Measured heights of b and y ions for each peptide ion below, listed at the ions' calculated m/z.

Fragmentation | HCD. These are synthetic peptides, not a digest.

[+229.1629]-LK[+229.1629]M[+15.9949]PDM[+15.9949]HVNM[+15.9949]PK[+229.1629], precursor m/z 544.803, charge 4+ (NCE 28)
237.17 (14) [y2^2]
310.69 (7) [y3^2]
367.71 (14) [y4^2]
376.28 (7) [y1]
417.24 (7) [y5^2]
448.58 (43) [b7^3]
473.33 (100) [y2]
481.60 (36) [b8^3]
519.62 (64) [b9^3]
530.32 (86) [b5^2]
559.29 (50) [y7^2]
568.63 (57) [b10^3]
603.83 (7) [b6^2]
620.36 (14) [y3]
672.36 (36) [b7^2]
721.90 (7) [b8^2]
734.41 (29) [y4]

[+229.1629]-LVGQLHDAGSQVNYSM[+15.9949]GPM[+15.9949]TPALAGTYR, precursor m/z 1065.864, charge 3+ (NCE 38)
175.12 (21) [y1]
338.18 (8) [y2]
343.25 (23) [b1]
424.73 (2) [y8^2]
439.28 (24) [b6^2]
496.25 (23) [y4]
496.79 (100) [b7^2]
499.34 (11) [b3]
532.31 (41) [b8^2]
560.82 (43) [b9^2]
567.29 (26) [y5]
597.30 (2) [y11^2]
604.34 (26) [b10^2]
627.40 (63) [b4]
668.36 (45) [b11^2]
680.37 (11) [y6]
717.90 (18) [b12^2]
740.49 (56) [b5]
751.41 (5) [y7]
774.92 (23) [b13^2]
848.46 (78) [y8]
856.45 (6) [b14^2]
877.55 (15) [b6]
899.97 (2) [b15^2]
949.51 (14) [y9]
992.57 (22) [b7]
1063.61 (8) [b8]
1120.63 (6) [b9]
1193.60 (4) [y11]
1207.66 (4) [b10]
1250.62 (7) [y12]
1335.72 (5) [b11]
1434.79 (2) [b12]
1548.83 (2) [b13]

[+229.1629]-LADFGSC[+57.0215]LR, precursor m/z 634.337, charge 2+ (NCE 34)
175.12 (37) [y1]
288.20 (7) [y2]
343.25 (33) [b1]
414.29 (13) [b2]
448.23 (2) [y3]
529.32 (100) [b3]
535.27 (2) [y4]
592.29 (8) [y5]
676.39 (8) [b4]
733.41 (13) [b5]
739.36 (99) [y6]
820.44 (18) [b6]
854.38 (12) [y7]
925.42 (33) [y8]
980.47 (19) [b7]
1093.55 (12) [b8]

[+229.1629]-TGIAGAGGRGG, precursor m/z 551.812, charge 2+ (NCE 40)
133.06 (25) [y2]
289.16 (10) [y3]
331.22 (50) [b1]
346.18 (6) [y4]
388.24 (69) [b2]
403.20 (16) [y5]
474.24 (13) [y6]
485.79 (49) [b9^2]
501.32 (93) [b3]
531.26 (49) [y7]
572.36 (60) [b4]
602.30 (75) [y8]
629.38 (100) [b5]
700.42 (58) [b6]
715.38 (22) [y9]
757.44 (40) [b7]
772.41 (98) [y10]
814.46 (42) [b8]

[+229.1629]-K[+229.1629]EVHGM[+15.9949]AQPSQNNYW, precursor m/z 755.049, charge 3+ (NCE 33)
205.10 (11) [y1]
358.74 (3) [b2^2]
368.16 (11) [y2]
408.27 (3) [b3^2]
476.80 (9) [b4^2]
505.31 (6) [b5^2]
578.83 (10) [b6^2]
587.43 (2) [b1]
614.35 (17) [b7^2]
678.38 (100) [b8^2]
716.47 (3) [b2]
726.91 (2) [b9^2]
770.42 (9) [b10^2]
815.54 (3) [b3]
834.45 (8) [b11^2]
891.47 (5) [b12^2]
908.39 (2) [y7]
948.49 (9) [b13^2]
952.60 (3) [b4]
1009.62 (1) [b5]
1355.75 (3) [b8]

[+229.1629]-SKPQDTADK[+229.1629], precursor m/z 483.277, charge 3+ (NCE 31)
332.20 (3) [y4^2]
335.71 (2) [b4^2]
376.28 (28) [y1]
443.75 (5) [b6^2]
445.30 (100) [b2]
453.74 (2) [y6^2]
491.30 (26) [y2]
502.27 (39) [y7^2]
562.34 (25) [y3]
663.39 (18) [y4]
670.41 (2) [b4]
778.41 (28) [y5]
785.44 (3) [b5]
906.47 (3) [y6]

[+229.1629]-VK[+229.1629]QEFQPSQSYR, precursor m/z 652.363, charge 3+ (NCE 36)
175.12 (32) [y1]
329.24 (13) [b1]
338.18 (5) [y2]
343.75 (12) [b2^2]
369.18 (5) [y6^2]
407.78 (16) [b3^2]
425.21 (7) [y3]
472.30 (68) [b4^2]
545.84 (43) [b5^2]
553.27 (5) [y4]
609.87 (100) [b6^2]
640.30 (11) [y5]
658.39 (3) [b7^2]
686.50 (3) [b2]
701.91 (17) [b8^2]
737.36 (90) [y6]
765.94 (13) [b9^2]
809.45 (10) [b10^2]
813.93 (27) [y11^2]
865.42 (17) [y7]
890.99 (22) [b11^2]
943.60 (7) [b4]
1012.48 (30) [y8]
1090.67 (8) [b5]
1141.53 (11) [y9]
1218.72 (11) [b6]
1269.59 (11) [y10]
1626.84 (2) [y11]

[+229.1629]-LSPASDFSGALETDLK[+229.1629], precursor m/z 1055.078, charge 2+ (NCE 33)
343.25 (60) [b1]
376.28 (42) [y1]
430.29 (77) [b2]
489.36 (100) [y2]
598.38 (13) [b4]
604.39 (13) [y3]
685.41 (6) [b5]
705.43 (22) [y4]
800.44 (55) [b6]
834.48 (16) [y5]
840.44 (5) [y14^2]
883.95 (3) [y15^2]
947.56 (14) [y6]
1018.60 (6) [y7]
1034.54 (7) [b8]
1075.62 (14) [y8]
1091.56 (7) [b9]
1162.65 (18) [y9]
1275.68 (6) [b11]
1309.72 (26) [y10]
1404.72 (9) [b12]
1424.75 (6) [y11]
1511.78 (5) [y12]
1620.80 (11) [b14]
1679.87 (10) [y14]
1766.90 (4) [y15]

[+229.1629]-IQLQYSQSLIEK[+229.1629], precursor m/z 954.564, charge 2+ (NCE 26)
343.25 (100) [b1]
376.28 (100) [y1]
471.31 (86) [b2]
505.32 (84) [y2]
584.40 (73) [b3]
618.40 (49) [y3]
712.46 (89) [b4]
731.49 (23) [y4]
783.44 (6) [y11^2]
818.52 (44) [y5]
875.52 (62) [b5]
962.55 (25) [b6]
1033.61 (75) [y7]
1090.61 (28) [b7]
1177.64 (20) [b8]
1196.67 (63) [y8]
1290.73 (25) [b9]
1324.73 (54) [y9]
1403.81 (37) [b10]
1437.82 (37) [y10]
1532.85 (40) [b11]
1565.87 (54) [y11]